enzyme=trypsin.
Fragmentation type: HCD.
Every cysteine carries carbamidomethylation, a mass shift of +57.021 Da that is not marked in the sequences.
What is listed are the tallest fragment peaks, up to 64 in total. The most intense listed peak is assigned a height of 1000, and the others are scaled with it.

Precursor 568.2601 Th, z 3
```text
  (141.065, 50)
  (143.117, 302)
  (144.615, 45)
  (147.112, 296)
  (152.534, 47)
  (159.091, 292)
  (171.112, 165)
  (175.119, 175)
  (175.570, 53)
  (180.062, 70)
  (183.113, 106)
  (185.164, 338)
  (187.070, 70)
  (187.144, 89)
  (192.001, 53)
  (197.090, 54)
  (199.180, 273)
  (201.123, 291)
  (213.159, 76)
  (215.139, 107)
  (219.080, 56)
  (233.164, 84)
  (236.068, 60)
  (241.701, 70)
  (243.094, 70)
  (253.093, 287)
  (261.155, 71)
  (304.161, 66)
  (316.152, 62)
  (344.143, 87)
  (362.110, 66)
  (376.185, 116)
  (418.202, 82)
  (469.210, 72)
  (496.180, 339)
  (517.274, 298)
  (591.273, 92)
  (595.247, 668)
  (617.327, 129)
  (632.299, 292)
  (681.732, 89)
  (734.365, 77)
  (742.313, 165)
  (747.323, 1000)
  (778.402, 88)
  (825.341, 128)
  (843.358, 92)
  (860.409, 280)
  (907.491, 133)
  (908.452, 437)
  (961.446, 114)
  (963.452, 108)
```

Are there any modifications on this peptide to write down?
No, nothing to report.

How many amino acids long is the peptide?
Residue count: 15.

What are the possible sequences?
DHGADVFTLDDVNER (99%)

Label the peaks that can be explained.
y1 175.119 | internal AD 187.070 | internal TL-CO 187.144 | internal TL 215.139 | b2 253.093 | y2 304.161 | internal LDD 344.143 | y3 418.202 | b5 496.180 | y4 517.274 | b6 595.247 | y5 632.299 | b7 742.313 | y6 747.323 | b8-H2O 825.341 | b8 843.358 | y7 860.409 | y8 961.446

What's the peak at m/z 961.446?
The annotation at m/z 961.446 is y8, which stands for the last 8 residues (TLDDVNER), charge 1+.